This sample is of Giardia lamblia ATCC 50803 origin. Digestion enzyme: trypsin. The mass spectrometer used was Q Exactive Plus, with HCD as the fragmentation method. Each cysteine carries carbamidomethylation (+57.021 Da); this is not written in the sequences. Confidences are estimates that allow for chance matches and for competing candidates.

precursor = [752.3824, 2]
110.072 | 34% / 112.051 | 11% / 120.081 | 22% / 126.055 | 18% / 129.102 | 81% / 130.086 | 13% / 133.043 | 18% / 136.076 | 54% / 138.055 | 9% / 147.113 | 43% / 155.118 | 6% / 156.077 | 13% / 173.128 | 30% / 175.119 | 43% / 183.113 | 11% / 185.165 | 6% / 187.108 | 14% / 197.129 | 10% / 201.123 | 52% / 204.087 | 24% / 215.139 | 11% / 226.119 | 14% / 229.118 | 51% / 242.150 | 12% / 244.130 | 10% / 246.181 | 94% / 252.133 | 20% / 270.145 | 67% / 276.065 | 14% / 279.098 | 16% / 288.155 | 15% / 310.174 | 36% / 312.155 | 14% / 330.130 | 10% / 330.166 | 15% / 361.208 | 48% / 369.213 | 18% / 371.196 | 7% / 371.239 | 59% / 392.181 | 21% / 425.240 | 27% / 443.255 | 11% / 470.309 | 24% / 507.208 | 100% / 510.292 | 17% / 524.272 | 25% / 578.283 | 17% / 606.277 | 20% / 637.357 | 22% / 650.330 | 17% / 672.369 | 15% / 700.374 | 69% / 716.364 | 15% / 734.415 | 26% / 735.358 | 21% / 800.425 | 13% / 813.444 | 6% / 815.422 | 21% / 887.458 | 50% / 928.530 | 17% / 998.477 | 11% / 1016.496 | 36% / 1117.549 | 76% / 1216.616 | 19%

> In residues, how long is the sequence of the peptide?
Residues: 14.

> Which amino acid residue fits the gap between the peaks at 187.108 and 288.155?
Difference 101.047, in line with threonine (T) (residue mass 101.048).

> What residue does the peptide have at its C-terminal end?
Arginine, written R.

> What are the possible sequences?
* VSTVTESQSDVPVR	0.90

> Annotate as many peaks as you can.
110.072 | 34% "n/a" / 112.051 | 11% "n/a" / 120.081 | 22% "n/a" / 126.055 | 18% "n/a" / 129.102 | 81% "n/a" / 130.086 | 13% "n/a" / 133.043 | 18% "n/a" / 136.076 | 54% "n/a" / 138.055 | 9% "n/a" / 147.113 | 43% "n/a" / 155.118 | 6% "n/a" / 156.077 | 13% "n/a" / 173.128 | 30% "n/a" / 175.119 | 43% "y1" / 183.113 | 11% "n/a" / 185.165 | 6% "n/a" / 187.108 | 14% "b2" / 197.129 | 10% "n/a" / 201.123 | 52% "n/a" / 204.087 | 24% "n/a" / 215.139 | 11% "n/a" / 226.119 | 14% "n/a" / 229.118 | 51% "n/a" / 242.150 | 12% "n/a" / 244.130 | 10% "n/a" / 246.181 | 94% "n/a" / 252.133 | 20% "n/a" / 270.145 | 67% "b3-H2O" / 276.065 | 14% "n/a" / 279.098 | 16% "n/a" / 288.155 | 15% "b3" / 310.174 | 36% "n/a" / 312.155 | 14% "internal DVP" / 330.130 | 10% "n/a" / 330.166 | 15% "internal VTE" / 361.208 | 48% "n/a" / 369.213 | 18% "b4-H2O" / 371.196 | 7% "n/a" / 371.239 | 59% "y3" / 392.181 | 21% "n/a" / 425.240 | 27% "n/a" / 443.255 | 11% "n/a" / 470.309 | 24% "y4" / 507.208 | 100% "n/a" / 510.292 | 17% "n/a" / 524.272 | 25% "n/a" / 578.283 | 17% "n/a" / 606.277 | 20% "n/a" / 637.357 | 22% "n/a" / 650.330 | 17% "y12-H2O^2" / 672.369 | 15% "y6" / 700.374 | 69% "n/a" / 716.364 | 15% "n/a" / 734.415 | 26% "n/a" / 735.358 | 21% "n/a" / 800.425 | 13% "y7" / 813.444 | 6% "n/a" / 815.422 | 21% "n/a" / 887.458 | 50% "y8" / 928.530 | 17% "n/a" / 998.477 | 11% "n/a" / 1016.496 | 36% "y9" / 1117.549 | 76% "y10" / 1216.616 | 19% "y11"